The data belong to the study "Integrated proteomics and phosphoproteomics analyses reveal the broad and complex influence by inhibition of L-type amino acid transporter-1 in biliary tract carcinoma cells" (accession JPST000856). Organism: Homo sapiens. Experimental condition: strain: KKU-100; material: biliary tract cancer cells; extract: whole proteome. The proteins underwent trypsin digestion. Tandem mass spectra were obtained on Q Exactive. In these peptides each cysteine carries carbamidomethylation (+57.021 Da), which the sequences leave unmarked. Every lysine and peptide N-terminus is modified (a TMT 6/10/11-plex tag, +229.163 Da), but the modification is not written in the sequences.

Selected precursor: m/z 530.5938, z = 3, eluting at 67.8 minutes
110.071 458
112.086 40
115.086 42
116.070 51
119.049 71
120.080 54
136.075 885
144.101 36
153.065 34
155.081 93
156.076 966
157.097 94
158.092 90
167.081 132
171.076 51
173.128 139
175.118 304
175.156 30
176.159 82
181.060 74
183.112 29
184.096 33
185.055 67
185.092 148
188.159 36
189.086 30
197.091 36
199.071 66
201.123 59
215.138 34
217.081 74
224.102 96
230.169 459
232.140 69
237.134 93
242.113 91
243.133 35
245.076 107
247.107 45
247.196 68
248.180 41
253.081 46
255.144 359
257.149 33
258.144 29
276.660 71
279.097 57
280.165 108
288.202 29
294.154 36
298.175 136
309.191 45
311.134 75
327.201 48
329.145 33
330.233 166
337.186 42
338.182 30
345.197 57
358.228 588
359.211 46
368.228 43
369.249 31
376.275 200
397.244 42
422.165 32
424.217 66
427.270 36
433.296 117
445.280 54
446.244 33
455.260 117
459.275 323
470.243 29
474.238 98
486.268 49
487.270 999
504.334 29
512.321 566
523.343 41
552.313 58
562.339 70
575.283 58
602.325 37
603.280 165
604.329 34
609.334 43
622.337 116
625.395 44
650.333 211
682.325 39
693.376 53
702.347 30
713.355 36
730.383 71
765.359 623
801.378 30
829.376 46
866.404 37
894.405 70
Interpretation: QEYDESGPSIVH (0.99)
PTMs: only the fixed ones | Error: +1.5 ppm | Cleavages seen: 11 of 11 | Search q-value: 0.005 | Peptide ends: one end was not made by the enzyme | Residues the ladder does not order: none
Assignments:
H immonium 110.071
Y immonium 136.075
internal-GP 155.081
y1 156.076
internal-PS-CO 157.097
internal-PS-H2O 167.081
internal-SI-CO 173.128
internal-SI-H2O 183.112
internal-PS 185.092
internal-ES-CO 189.086
internal-ES-H2O 199.071
internal-SI 201.123
internal-ES 217.081
internal-SGP-H2O 224.102
tag ion 230.169
y2-H2O 237.134
internal-SGP 242.113
internal-DE 245.076
y2 255.144
y5^2+ 276.660
internal-YD 279.097
internal-PSI-H2O 280.165
internal-PSI 298.175
internal-SGPS 329.145
a1 330.233
b1 358.228
y3 368.228
internal-PSIV 397.244
y4 455.260
a2 459.275
b2-NH3 470.243
b2 487.270
y5 552.313
y6 609.334
a3 622.337
b3 650.333
b4 765.359
a5 866.404
b5 894.405